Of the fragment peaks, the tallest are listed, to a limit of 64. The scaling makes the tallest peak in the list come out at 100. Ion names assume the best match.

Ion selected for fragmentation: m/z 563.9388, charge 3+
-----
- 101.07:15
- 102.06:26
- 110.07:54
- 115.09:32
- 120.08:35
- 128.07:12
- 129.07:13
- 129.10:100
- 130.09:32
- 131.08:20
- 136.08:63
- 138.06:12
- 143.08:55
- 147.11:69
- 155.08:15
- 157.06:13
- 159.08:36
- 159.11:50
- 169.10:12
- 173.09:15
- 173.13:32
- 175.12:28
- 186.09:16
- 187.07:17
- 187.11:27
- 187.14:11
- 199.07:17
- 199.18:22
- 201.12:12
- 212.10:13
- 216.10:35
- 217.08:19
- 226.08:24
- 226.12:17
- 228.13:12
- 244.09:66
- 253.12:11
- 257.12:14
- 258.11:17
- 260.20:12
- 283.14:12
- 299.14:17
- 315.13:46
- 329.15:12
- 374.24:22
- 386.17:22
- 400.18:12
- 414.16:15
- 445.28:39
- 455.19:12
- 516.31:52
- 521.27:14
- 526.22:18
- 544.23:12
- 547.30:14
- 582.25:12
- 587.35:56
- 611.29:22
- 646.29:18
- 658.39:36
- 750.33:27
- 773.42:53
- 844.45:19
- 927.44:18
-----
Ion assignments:
147.11,y1
260.20,y2
374.24,y3
445.28,y4
516.31,y5
587.35,y6
658.39,y7
773.42,y8
844.45,y9
244.09,b2
315.13,b3
386.17,b4
544.23,b6
129.10,y1-H2O
130.09,y1-NH3
226.08,b2-H2O
526.22,b6-H2O
216.10,a2
257.12,AAN internal
258.11,ADA internal
329.15,ADAA internal
102.06,imm. E
Candidate peptides:
* NEAAASAGSSADAAAANIK | firm, 99%
Mods: none | Formula: C67H112N22O29 | Error: -1.2 ppm | Backbone bonds with an ion: 13 of 18 | Protein: BcDNA.LD23634 (BcDNA.LD23634, Q9V3Y5) | Residues: 858-876 | Organism: Drosophila melanogaster | Precursor neutral mass: 1688.795 Da | Residues whose order the peaks leave open: N1-E2, A5-S6, A7-S10

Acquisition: The analysed material came from Drosophila melanogaster. Proteolysis: trypsin. The instrument in this experiment was Q Exactive; ions were fragmented by HCD.